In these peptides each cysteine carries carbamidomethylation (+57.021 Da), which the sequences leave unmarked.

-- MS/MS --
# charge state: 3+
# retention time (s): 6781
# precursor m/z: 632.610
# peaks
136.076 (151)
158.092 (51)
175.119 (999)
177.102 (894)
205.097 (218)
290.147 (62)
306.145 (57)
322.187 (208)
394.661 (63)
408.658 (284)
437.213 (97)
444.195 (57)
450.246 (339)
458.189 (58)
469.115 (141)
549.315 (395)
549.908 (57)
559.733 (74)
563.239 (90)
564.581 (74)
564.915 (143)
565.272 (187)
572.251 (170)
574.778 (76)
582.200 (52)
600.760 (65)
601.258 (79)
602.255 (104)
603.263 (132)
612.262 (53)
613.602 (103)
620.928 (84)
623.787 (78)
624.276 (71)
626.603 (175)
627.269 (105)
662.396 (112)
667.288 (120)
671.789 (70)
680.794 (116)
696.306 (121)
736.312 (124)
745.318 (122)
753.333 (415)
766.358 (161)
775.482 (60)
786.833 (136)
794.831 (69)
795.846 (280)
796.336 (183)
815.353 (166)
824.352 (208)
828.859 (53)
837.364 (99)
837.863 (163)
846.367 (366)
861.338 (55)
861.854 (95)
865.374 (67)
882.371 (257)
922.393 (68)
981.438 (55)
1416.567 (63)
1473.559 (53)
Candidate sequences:
1) GFTTELEVVEGMQFDR with a calcium ion in place of two protons (+37.947 Da) (unlocalised) (90%)
Protein: Chaperonin GroEL (groEL, A0ABM5LTA9); Measured neutral mass: 1894.808 Da
Fragment matches: y(1)-NH3 158.092, y(1) 175.119, a(2) 177.102, b(2) 205.097, y(2) 290.147, b(3) 306.145, y(3) 437.213, y(14) 3+ 564.581, y(14) 3+ isotope 564.915, y(4) 565.272, y(15) 3+ 613.602, prec-H2O 3+ 626.603, y(11)-H2O 2+ 671.789, y(11) 2+ 680.794, y(5) 696.306, y(6)-NH3 736.312, y(12) 2+ 745.318, y(6) 753.333, y(13)-H2O 2+ 786.833, y(13) 2+ 795.846, y(14)-H2O 2+ 837.364, y(14)-NH3 2+ 837.863, y(14) 2+ 846.367, y(7) 882.371, y(8) 981.438

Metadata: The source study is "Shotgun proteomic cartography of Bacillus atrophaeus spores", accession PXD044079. Sample from Bacillus atrophaeus ATCC 9372. Peptides were generated by digestion with trypsin. Tandem mass spectra were obtained on Q Exactive HF.